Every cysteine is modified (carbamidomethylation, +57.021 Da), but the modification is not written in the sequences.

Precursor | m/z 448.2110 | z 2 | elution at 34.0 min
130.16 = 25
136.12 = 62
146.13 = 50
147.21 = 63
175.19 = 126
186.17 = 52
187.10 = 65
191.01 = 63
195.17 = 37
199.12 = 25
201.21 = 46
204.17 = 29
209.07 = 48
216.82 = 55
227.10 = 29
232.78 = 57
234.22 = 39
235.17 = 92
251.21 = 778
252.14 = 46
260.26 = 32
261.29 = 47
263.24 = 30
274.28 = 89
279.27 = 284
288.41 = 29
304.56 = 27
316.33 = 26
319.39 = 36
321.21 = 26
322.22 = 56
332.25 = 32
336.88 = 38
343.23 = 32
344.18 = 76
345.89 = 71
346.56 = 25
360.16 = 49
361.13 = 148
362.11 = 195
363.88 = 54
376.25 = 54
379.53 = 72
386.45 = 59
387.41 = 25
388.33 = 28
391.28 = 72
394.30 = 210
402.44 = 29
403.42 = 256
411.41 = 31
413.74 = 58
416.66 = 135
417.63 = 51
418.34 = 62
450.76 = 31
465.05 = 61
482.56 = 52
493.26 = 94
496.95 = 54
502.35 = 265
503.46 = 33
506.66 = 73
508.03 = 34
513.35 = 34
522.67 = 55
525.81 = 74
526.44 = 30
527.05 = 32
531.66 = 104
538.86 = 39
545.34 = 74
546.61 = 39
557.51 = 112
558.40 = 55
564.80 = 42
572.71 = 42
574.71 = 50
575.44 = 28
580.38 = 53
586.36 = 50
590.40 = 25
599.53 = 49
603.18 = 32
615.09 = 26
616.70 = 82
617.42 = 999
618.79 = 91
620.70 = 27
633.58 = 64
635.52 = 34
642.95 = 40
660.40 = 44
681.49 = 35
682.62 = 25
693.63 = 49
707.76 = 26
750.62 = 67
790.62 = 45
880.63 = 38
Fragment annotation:
136.12	imm(Y)
175.19	y1
251.21	a2
274.28	y2
279.27	b2
376.25	b3-H2O
394.30	b3
403.42	y3
493.26	b4
502.35	y4
503.46	y4+i
617.42	y5
Rank 1: DYDVEVR
Assignment confidence: 95%
Mods: none | Molecular formula: C38H58N10O15 | Calculated monoisotopic mass: 894.4083 Da | Precursor error: -1.0 ppm | Species: Sus scrofa

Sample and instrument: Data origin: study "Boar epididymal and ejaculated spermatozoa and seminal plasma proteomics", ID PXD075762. The biological material was derived from Sus scrofa domesticus. Recorded for this sample: strain: Pietrain; material: epididymal spermatozoa; health: mature fertile; fraction: gel band 16; extract: SDS extraction, SDS-PAGE in-gel tryptic digest. The proteins underwent trypsin digestion. The peptide ions were fragmented by CID; the mass spectrometer was LTQ Orbitrap Velos. Fragment tolerance: 0.5 m/z.